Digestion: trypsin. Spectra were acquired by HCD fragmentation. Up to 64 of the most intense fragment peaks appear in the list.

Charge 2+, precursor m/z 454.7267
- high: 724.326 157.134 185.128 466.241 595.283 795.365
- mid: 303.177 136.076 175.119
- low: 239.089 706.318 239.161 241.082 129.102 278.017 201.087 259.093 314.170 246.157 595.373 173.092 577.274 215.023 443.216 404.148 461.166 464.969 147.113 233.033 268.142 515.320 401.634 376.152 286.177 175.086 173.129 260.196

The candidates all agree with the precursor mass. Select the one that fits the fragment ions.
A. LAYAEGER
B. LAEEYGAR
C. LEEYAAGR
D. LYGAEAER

B, which is LAEEYGAR. b and y ions with a match: 4 for A, 10 for B, 3 for C and 2 for D.

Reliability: 99%
Peak identities: 136.076 (Imm-Y) | 157.134 (a2) | 173.092 (internal AE-28) | 175.119 (y1) | 185.128 (b2) | 201.087 (internal AE) | 241.082 (internal EE-18) | 246.157 (y2) | 259.093 (internal EE) | 286.177 (a3) | 303.177 (y3) | 314.170 (b3) | 443.216 (b4) | 466.241 (y4) | 577.274 (y5-18) | 595.283 (y5) | 706.318 (y6-18) | 724.326 (y6) | 795.365 (y7)